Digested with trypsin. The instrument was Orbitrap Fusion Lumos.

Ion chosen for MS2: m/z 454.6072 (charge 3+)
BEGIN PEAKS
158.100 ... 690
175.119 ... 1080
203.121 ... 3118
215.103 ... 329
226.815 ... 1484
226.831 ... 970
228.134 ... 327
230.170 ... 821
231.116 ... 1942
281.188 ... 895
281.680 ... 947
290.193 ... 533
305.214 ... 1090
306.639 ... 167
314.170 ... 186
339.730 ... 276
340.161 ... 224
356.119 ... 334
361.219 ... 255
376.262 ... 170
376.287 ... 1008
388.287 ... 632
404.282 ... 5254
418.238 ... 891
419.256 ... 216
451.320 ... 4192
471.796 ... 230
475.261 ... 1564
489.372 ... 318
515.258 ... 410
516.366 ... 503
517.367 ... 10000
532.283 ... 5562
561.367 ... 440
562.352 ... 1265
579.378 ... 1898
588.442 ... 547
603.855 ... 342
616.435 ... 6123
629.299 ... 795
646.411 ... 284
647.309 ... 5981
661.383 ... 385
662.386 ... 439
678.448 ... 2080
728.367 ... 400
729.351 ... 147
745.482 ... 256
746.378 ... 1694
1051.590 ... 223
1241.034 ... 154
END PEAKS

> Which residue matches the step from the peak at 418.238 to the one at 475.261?
Measured gap 57.023 versus residue mass 57.021: a match to glycine (G).

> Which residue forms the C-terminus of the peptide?
R = arginine.

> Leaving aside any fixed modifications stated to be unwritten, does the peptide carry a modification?
Yes, it has a TMTpro tag on the N-terminus.

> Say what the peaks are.
175.119: y(1) +R
361.219: y(3) +SV
418.238: y(4) +G
475.261: y(5) +G
532.283: y(6) +G
647.309: y(7) +D
746.378: y(8) +V
404.282: b(1) +(tmtpro)-V
517.367: b(2) +L
616.435: b(3) +V
515.258: y(6)-NH3
629.299: y(7)-H2O
728.367: y(8)-H2O
729.351: y(8)-NH3
376.287: a(1)
489.372: a(2)
588.442: a(3)
215.103: int VD
314.170: int VVD
305.214: tag ion

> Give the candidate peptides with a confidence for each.
(tmtpro)-VLVVDGGGSVR (99%)

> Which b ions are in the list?
b1, b2 and b3.